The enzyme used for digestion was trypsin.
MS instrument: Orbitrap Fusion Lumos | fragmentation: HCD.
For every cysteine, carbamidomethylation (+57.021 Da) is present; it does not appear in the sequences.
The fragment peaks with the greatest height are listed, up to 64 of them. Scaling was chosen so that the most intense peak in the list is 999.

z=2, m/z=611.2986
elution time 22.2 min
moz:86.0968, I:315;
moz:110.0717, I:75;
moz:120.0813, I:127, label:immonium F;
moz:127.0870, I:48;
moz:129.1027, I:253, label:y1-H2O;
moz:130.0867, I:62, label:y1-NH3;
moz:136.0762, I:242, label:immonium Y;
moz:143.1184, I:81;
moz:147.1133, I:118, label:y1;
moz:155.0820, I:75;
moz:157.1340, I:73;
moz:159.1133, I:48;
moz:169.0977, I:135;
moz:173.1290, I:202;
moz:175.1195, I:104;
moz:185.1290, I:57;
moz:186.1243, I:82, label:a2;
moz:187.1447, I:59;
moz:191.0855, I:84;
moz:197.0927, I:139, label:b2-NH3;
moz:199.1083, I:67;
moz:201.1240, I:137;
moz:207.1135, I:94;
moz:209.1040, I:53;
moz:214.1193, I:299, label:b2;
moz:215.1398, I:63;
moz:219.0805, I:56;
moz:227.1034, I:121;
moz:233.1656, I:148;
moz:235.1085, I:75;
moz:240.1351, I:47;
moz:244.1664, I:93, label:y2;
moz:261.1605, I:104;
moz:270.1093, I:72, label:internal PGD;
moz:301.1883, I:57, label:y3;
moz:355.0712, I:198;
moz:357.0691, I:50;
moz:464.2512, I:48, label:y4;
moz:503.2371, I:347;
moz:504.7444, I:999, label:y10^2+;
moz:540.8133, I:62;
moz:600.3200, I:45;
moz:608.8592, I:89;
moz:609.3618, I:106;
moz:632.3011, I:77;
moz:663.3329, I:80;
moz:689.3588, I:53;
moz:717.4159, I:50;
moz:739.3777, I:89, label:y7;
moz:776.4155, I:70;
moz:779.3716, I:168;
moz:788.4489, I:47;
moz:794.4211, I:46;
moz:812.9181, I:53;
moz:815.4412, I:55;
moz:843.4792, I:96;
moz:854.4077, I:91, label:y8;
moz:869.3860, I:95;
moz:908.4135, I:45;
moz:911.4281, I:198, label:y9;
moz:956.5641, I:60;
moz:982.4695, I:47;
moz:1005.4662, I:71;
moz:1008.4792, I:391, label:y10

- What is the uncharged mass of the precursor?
  1220.583 Da, calculated as (m/z − 1.00728) × 2.

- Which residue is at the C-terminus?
  K (lysine).

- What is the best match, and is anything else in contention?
  - VNPGDGAFYGPK, very high
Another precursor seems to contribute: MSPEFADEAAR [z=2] - 175.1195 (y1), 219.0805 (b2), 632.3011 (y6), 779.3716 (y7), 908.4135 (y8), 1005.4662 (y9)